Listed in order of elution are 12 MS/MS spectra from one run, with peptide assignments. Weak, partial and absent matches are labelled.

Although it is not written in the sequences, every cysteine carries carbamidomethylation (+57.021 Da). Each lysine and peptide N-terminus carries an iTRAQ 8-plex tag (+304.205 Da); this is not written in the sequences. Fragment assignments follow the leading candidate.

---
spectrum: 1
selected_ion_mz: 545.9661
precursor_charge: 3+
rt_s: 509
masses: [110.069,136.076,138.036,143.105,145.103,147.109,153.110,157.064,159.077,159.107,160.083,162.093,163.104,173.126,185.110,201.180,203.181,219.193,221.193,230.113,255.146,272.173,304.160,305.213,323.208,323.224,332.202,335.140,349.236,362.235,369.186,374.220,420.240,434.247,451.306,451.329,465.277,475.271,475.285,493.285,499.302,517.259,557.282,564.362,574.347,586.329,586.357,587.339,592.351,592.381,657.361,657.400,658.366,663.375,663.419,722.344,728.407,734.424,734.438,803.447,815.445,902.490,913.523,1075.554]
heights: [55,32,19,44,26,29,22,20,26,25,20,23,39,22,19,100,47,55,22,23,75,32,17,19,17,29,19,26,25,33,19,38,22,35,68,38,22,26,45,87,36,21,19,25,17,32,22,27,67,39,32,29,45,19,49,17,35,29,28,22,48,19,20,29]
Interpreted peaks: nothing assigned
Possible sequences: no reliable match

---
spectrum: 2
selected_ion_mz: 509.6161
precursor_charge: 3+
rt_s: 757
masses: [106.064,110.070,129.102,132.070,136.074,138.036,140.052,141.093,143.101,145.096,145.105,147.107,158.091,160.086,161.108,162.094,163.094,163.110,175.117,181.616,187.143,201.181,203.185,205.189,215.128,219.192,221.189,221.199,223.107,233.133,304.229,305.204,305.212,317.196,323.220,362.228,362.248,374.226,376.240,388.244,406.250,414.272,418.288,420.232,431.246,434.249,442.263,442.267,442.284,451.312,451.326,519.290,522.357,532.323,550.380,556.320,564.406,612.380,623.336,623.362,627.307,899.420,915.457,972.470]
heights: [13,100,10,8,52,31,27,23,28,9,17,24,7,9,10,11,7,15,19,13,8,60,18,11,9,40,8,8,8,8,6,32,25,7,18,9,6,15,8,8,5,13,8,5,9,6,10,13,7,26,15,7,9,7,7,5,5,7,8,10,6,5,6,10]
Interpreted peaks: {"175.117": "y1+", "623.362": "y5+", "915.457": "y7+", "972.470": "y8+", "442.267": "b1+", "612.380": "b3+", "158.091": "y1-NH3+", "420.232": "y3-NH3+", "414.272": "a1+", "110.070": "Imm-H", "136.074": "Imm-Y", "305.212": "intact tag"}
Possible sequences:
1. HLGYEVSYVR	35%
2. anything else	65%

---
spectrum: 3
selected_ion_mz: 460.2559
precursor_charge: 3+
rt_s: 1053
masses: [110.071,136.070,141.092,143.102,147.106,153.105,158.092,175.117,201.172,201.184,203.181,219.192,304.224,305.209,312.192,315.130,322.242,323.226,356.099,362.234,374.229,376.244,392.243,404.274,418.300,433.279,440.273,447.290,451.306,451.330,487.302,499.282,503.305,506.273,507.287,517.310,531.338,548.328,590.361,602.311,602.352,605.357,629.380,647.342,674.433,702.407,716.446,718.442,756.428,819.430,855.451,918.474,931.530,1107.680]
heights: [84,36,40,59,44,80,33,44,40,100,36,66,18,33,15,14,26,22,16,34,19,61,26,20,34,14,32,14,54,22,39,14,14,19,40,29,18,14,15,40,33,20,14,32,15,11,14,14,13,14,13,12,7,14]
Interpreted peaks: nothing assigned
Possible sequences: no peptide assigned

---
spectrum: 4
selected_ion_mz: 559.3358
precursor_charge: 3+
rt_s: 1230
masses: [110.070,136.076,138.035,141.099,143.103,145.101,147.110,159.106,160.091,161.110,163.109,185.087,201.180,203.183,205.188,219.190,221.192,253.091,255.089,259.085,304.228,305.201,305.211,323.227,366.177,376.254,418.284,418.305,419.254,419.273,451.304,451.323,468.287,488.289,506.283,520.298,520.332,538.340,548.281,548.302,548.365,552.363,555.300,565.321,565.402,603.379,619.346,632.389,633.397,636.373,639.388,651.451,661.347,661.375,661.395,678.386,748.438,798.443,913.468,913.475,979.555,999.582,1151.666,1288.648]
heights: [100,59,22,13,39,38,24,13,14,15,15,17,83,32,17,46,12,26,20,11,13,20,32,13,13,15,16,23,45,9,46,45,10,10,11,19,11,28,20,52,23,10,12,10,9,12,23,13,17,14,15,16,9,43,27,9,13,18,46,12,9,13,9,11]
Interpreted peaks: nothing assigned
Possible sequences: unassigned

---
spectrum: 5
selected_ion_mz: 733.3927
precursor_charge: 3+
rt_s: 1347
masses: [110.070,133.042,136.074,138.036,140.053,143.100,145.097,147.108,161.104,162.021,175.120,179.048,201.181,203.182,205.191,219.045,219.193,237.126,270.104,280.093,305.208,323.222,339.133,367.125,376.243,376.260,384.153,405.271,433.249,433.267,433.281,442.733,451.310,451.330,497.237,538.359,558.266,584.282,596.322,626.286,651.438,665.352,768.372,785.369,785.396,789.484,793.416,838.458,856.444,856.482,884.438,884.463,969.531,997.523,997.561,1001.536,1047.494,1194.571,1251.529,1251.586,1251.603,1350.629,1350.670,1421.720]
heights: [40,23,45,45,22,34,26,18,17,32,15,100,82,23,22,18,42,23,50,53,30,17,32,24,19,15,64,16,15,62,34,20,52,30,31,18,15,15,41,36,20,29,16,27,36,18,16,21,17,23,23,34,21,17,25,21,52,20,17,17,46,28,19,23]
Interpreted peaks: nothing assigned
Possible sequences: not identified

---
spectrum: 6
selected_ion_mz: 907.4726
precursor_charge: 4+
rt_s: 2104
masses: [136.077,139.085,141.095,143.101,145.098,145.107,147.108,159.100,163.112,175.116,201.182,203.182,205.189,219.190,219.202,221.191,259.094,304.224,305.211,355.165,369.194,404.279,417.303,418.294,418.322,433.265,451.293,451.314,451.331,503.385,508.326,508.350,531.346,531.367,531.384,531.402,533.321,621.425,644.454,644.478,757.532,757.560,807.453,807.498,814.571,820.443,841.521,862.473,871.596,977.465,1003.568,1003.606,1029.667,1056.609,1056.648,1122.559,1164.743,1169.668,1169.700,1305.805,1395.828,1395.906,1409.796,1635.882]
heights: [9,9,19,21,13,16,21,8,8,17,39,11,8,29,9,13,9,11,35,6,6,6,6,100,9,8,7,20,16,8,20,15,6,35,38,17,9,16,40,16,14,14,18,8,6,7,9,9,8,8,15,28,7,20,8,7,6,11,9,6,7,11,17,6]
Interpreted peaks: nothing assigned
Possible sequences: no reliable match
Part of the spectrum fits: ILIIGGTGYIGK (2+, m/z 907.07): b2+ 531.384, y3+ 621.425, b5+ 814.571, b6+ 871.596, b8+ 1029.667, b10+ 1305.805

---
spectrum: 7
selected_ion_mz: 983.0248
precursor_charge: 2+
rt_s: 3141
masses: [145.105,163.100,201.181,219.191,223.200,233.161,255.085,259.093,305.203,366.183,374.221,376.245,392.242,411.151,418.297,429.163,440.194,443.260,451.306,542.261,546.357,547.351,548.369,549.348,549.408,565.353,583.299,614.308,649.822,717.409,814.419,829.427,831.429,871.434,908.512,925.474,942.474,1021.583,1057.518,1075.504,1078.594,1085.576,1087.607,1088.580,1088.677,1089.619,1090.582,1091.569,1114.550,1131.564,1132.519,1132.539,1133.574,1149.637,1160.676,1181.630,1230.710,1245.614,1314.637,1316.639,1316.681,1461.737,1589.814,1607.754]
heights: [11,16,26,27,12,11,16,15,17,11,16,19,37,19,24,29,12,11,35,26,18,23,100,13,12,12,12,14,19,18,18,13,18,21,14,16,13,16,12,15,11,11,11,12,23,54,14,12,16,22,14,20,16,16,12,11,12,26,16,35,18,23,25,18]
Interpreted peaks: nothing assigned
Possible sequences: no peptide assigned

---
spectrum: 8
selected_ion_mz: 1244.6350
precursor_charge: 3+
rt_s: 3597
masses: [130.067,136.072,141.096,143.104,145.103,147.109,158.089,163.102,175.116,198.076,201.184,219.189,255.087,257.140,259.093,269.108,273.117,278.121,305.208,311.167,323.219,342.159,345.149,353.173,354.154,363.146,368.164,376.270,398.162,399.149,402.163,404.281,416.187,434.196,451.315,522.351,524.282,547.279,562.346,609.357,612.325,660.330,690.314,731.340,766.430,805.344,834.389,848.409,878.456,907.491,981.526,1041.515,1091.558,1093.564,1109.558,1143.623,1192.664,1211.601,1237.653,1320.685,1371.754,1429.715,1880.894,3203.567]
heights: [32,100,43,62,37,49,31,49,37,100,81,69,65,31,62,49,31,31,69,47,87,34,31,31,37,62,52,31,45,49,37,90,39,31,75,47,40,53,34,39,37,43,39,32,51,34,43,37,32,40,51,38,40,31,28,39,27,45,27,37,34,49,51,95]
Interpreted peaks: nothing assigned
Possible sequences: no reliable match

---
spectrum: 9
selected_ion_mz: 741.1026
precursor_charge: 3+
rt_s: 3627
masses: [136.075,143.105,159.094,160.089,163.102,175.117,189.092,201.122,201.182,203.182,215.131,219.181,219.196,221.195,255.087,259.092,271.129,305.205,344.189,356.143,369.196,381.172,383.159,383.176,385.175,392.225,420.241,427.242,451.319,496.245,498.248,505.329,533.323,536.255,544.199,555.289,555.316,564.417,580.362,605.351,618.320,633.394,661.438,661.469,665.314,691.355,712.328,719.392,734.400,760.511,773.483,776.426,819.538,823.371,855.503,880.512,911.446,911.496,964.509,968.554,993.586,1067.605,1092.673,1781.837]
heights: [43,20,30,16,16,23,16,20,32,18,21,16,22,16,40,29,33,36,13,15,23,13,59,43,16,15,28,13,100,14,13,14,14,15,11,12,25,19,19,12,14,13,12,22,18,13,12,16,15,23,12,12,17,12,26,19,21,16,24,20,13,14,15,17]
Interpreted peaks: nothing assigned
Possible sequences: no reliable match

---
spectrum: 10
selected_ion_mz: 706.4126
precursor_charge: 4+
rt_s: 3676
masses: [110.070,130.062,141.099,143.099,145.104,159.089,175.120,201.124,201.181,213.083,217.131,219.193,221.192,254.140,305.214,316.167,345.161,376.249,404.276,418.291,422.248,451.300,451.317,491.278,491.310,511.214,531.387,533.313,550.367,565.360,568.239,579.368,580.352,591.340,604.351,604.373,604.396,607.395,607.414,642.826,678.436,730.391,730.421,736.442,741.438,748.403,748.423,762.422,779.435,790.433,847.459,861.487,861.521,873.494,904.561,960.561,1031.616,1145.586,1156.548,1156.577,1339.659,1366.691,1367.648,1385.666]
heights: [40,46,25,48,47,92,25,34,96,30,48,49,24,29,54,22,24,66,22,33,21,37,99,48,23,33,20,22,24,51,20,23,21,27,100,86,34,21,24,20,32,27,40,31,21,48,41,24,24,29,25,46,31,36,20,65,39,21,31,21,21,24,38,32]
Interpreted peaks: nothing assigned
Possible sequences: none found

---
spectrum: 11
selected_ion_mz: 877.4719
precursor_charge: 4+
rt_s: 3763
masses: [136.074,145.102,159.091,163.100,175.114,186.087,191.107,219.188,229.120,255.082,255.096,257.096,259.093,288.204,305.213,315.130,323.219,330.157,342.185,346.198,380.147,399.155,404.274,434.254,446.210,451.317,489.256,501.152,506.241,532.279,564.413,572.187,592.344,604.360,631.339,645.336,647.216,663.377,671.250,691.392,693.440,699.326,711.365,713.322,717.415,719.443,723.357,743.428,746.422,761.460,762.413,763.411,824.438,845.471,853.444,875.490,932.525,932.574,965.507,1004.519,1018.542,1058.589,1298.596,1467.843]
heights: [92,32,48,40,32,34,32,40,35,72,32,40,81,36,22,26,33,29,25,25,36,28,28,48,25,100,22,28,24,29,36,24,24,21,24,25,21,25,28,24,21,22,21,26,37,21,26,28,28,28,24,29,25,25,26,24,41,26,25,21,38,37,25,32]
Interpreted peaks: nothing assigned
Possible sequences: unassigned

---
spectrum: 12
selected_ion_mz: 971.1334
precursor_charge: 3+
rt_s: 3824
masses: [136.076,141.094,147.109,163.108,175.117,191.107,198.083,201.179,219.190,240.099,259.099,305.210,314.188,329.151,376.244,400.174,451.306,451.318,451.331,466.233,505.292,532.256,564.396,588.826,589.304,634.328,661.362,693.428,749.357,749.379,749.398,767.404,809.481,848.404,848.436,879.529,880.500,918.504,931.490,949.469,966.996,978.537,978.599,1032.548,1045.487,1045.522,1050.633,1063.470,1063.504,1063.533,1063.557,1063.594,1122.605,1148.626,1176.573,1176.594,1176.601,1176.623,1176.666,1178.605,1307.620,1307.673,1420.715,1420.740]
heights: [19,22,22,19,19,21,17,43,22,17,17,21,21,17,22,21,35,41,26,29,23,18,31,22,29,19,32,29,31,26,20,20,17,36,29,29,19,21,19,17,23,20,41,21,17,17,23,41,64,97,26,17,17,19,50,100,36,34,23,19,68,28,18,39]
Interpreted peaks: nothing assigned
Possible sequences: unassigned

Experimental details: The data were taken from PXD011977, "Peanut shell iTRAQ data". Sample: Arachis hypogaea. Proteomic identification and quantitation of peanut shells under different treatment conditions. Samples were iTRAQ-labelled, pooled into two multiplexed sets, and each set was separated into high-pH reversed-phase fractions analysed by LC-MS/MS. Digest: trypsin. Spectra from TripleTOF 5600.